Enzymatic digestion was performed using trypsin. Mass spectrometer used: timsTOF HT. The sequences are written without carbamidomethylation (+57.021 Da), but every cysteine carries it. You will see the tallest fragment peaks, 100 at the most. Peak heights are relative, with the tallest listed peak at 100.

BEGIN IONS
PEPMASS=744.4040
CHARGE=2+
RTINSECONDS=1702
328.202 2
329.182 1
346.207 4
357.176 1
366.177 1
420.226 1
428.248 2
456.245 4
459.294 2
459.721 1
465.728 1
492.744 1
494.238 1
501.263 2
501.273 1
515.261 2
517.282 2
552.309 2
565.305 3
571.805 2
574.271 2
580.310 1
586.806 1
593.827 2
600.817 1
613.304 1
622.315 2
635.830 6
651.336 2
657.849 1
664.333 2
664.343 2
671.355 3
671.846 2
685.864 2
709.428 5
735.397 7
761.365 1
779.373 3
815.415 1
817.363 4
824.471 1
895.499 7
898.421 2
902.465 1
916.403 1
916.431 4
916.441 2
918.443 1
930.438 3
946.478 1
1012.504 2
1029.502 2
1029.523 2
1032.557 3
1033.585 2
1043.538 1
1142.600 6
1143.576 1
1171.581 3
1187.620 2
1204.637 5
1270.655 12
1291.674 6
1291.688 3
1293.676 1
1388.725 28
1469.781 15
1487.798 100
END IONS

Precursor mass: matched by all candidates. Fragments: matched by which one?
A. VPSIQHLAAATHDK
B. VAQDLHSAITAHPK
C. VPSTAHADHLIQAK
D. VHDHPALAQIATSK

Choice C (VPSTAHADHLIQAK). Matched fragment ions of the b and y series: 5 for A, 4 for B, 21 for C and 2 for D.

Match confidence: 0.99
Marked peaks: 329.182 [y3-NH3], 346.207 [y3], 357.176 [internal-PSTA], 366.177 [internal-DHL], 428.248 [a5], 456.245 [b5], 459.294 [y4], 494.238 [internal-PSTAH], 515.261 [b10 2+], 552.309 [y10 2+], 571.805 [b11 2+], 593.827 [y11-H2O 2+], 635.830 [b12 2+], 664.343 [b7], 671.355 [b13 2+], 685.864 [y13-H2O 2+], 709.428 [y6], 735.397 [p-H2O 2+], 761.365 [b8-H2O], 779.373 [b8], 824.471 [y7], 895.499 [y8], 898.421 [b9-H2O], 916.431 [b9], 1029.502 [b10], 1032.557 [y9], 1142.600 [b11], 1187.620 [y11-NH3], 1204.637 [y11], 1270.655 [b12], 1291.674 [y12], 1388.725 [y13], 1487.798 [p]